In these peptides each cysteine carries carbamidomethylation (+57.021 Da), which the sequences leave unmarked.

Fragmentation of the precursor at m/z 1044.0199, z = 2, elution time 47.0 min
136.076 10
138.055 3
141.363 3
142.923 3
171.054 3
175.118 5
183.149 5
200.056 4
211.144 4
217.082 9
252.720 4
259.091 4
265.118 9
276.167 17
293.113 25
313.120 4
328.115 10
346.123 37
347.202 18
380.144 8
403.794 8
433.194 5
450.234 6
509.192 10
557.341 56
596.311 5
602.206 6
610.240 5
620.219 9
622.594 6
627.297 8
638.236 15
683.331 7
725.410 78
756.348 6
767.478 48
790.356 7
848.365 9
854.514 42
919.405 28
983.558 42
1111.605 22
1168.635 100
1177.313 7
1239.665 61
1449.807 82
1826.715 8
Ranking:
* YESQ[Deamidated]EPLAGQESPLPLATR: 99%
Modified residues: deamidation on Q4 | Mass error: +1.6 ppm | Intensity explained: 88% | Protein: 182 kDa tankyrase-1-binding protein (TNKS1BP1, Q9C0C2) | Taxon: Homo sapiens
Matched peaks: 136.08 is Imm-Y, 175.12 is y1+, 183.15 is internal PL-CO, 211.14 is internal PL, 217.08 is internal ES, 259.09 is internal Q[Deamidated]E, 265.12 is a2+, 276.17 is y2+, 293.11 is b2+, 328.12 is internal ESQ[Deamidated]-H2O, 346.12 is internal ESQ[Deamidated], 347.20 is y3+, 380.14 is b3+, 509.19 is b4+, 557.34 is y5+, 610.24 is a5+, 620.22 is b5-H2O+, 638.24 is b5+, 725.41 is y14++, 767.48 is y7+, 848.37 is b7+, 854.51 is y8+, 919.41 is b8+, 983.56 is y9+, 1111.61 is y10+, 1168.64 is y11+, 1239.67 is y12+, 1449.81 is y14+

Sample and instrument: The sample under study is from Homo sapiens. Protease for the digest: trypsin. These are HCD spectra.